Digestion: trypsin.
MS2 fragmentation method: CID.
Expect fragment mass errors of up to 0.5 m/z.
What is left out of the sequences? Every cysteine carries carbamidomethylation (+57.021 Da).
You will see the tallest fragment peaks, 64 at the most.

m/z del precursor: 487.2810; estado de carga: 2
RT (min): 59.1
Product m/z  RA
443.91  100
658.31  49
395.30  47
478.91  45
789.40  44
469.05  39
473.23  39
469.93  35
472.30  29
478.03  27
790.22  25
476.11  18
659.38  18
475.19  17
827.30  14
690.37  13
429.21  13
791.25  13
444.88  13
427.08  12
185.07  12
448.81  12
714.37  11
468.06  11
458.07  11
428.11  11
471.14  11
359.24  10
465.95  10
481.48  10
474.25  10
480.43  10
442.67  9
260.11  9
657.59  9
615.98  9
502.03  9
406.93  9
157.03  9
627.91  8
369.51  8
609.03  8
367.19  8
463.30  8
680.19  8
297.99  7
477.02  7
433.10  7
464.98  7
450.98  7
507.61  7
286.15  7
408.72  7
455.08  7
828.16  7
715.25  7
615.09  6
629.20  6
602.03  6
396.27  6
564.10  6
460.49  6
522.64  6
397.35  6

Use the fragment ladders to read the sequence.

At charge 2+, a precursor m/z of 487.2810 gives a neutral mass of 972.547 Da.

With water plus a proton (19.018) as the starting point, the y ladder from the C-terminus reads:
y2 260.11: +241.09 = a gap (could be K/Q + L/I, in either order)
y3 359.24: +99.13 = V
y4 472.30: +113.06 = L/I
y5 658.31: +186.01 = W
y6 789.40: +131.09 = M
Last y ion to whole peptide (MH+): 184.15 = a gap (could be A + L/I, or P + S, in either order)

From the N-terminus, the b series, with one proton (1.007) as its origin:
b2 185.07: +184.06 = a gap (could be A + L/I, or P + S, in either order)
b4 502.03: +316.96 = a gap (could be M + W, in either order)
b6 714.37: +212.34 = a gap (could be D + P, or L/I + V, in either order)
b7 827.30: +112.93 = L/I
Step from the final b ion to the whole peptide (MH+ - H2O): 128.24 = K/Q

Partial sequence: {184.06}MWLVL(K/Q). Mass does not tell L from I, so L stands for either.

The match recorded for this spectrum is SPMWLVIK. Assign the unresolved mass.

- SP: calculated 184.085, observed 184.06
The whole peptide comes to 972.547 Da, against 972.547 measured.

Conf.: 99%
Peaks accounted for:
a2	157.03
b2	185.07
y2	260.11
b3-H2O	297.99
y3	359.24
y6 2+	395.30
y7 2+	443.91
y4	472.30
b4	502.03
y5	658.31
y5 isotope	659.38
b6	714.37
b6 isotope	715.25
y6	789.40
y6 isotope	790.22
b7	827.30
b7 isotope	828.16